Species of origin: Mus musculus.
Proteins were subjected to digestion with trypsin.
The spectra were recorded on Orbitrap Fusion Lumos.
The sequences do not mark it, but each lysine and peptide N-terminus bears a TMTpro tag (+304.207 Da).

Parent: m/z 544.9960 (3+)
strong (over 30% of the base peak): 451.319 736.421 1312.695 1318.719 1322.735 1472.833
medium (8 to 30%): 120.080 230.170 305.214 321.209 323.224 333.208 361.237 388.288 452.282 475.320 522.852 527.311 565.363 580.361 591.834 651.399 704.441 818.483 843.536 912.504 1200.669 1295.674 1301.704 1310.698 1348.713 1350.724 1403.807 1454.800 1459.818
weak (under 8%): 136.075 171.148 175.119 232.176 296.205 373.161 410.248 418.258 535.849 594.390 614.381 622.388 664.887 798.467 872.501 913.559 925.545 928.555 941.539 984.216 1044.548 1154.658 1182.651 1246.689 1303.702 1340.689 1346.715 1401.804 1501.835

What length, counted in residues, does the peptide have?
Residues: 8.

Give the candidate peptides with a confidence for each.
FIRNFAEK - very high, 99%

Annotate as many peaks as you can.
* 120.080 = immonium F
* 305.214 = tag ion
* 361.237 = b3++
* 418.258 = b4++
* 451.319 = y1
* 452.282 = b1
* 527.311 = b6++
* 565.363 = b2
* 580.361 = y2
* 591.834 = b7++
* 651.399 = y3
* 704.441 = b3-NH3
* 798.467 = y4
* 818.483 = b4-NH3
* 912.504 = y5
* 1154.658 = a7
* 1182.651 = b7